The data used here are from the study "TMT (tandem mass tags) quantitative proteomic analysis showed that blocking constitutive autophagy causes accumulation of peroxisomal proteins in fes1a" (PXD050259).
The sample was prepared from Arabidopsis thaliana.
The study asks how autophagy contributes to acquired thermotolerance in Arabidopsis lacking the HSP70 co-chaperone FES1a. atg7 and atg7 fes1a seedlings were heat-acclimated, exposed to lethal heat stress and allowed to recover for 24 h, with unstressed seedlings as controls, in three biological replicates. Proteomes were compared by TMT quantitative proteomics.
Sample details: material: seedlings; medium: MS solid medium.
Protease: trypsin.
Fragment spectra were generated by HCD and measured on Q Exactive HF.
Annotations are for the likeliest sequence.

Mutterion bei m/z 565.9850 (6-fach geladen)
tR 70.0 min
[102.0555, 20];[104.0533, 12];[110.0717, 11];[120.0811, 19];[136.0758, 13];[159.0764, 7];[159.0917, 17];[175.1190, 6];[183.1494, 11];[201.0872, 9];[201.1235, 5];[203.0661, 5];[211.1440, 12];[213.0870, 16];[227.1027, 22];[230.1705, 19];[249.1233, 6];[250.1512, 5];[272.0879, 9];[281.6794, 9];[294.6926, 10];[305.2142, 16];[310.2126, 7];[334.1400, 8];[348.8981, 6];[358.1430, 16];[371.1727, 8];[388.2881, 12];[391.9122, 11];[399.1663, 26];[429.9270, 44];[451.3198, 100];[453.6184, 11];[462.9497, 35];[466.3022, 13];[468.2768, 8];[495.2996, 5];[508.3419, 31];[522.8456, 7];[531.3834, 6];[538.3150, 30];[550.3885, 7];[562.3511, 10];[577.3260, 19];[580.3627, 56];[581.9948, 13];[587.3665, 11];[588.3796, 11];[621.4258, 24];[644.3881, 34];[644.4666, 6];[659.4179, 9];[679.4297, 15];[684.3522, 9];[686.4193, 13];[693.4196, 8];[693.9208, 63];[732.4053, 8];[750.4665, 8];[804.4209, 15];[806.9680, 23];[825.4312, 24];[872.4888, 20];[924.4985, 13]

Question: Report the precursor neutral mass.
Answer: 3389.866 Da, i.e. (m/z − 1.00728) × 6.

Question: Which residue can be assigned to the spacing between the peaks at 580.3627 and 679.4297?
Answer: Spacing 99.0670 -> valine (V), residue mass 99.0684.

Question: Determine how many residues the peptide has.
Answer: Length: 23 residues.

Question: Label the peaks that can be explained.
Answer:
* 451.3198 = y1
* 580.3627 = y2
* 679.4297 = y3
* 750.4665 = y4
* 250.1512 = b2^2+
* 466.3022 = b3^2+
* 522.8456 = b4^2+
* 348.8981 = b4^3+
* 587.3665 = b5^2+
* 391.9122 = b5^3+
* 644.3881 = b6^2+
* 429.9270 = b6^3+
* 693.9208 = b7^2+
* 462.9497 = b7^3+
* 495.2996 = b8^3+
* 806.9680 = b9^2+
* 538.3150 = b9^3+
* 872.4888 = b10^2+
* 581.9948 = b10^3+
* 562.3511 = y2-H2O
* 281.6794 = y2-H2O^2+
* 159.0764 = SA internal
* 183.1494 = PL-CO internal
* 201.0872 = AE internal
* 203.0661 = SD internal
* 211.1440 = PL internal
* 227.1027 = PE internal
* 310.2126 = PLV internal
* 358.1430 = PEM internal
* 102.0555 = imm. E
* 104.0533 = imm. M
* 110.0717 = imm. H
* 305.2142 = intact tag

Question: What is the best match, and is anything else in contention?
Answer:
  [+304.2071]-GHK[+304.2071]IENVPEMPLVVSDSAEAVEK[+304.2071] (confidence 99%)

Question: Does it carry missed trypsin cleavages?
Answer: 1, located after K3.

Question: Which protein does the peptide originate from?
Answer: Large ribosomal subunit protein uL4y (RPL4D, P49691), residues 147 to 169; it is shared, with other genes numbering 7.